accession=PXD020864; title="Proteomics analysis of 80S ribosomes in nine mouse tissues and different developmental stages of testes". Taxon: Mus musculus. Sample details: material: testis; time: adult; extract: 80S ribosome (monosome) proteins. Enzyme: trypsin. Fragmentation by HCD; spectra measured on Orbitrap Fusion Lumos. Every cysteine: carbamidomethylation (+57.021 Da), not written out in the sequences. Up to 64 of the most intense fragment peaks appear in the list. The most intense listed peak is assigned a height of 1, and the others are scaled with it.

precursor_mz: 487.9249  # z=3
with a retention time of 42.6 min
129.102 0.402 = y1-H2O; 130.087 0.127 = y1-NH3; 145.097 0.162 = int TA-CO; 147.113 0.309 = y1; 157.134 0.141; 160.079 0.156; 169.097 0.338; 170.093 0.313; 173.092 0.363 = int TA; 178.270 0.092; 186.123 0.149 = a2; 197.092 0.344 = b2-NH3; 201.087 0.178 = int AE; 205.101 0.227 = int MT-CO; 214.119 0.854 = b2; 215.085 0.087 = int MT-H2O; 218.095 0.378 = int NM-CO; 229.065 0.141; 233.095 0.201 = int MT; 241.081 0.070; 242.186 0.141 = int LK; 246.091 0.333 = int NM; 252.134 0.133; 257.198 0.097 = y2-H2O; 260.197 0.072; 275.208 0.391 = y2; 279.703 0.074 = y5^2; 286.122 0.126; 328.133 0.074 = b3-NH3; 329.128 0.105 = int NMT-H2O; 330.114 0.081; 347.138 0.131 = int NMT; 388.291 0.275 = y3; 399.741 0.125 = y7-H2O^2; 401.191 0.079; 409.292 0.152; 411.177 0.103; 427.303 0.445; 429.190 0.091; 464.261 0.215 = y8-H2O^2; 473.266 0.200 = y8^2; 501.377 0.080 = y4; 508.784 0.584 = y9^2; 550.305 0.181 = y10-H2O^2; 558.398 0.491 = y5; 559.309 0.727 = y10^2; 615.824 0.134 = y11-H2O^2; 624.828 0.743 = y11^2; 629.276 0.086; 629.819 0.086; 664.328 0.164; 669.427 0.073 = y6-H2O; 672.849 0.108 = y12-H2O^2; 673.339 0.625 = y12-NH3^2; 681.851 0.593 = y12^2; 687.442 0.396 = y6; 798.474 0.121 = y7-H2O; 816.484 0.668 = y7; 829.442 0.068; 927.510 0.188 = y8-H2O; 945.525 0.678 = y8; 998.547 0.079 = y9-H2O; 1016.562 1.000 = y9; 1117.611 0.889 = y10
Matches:
  VNMTAEEEGLLKK (99%)
Explained intensity: 83%
Bond coverage: 12 of 12
Source protein: L-lactate dehydrogenase C chain (Ldhc, P00342)
Taxon: Mus musculus
Measured neutral mass: 1460.753 Da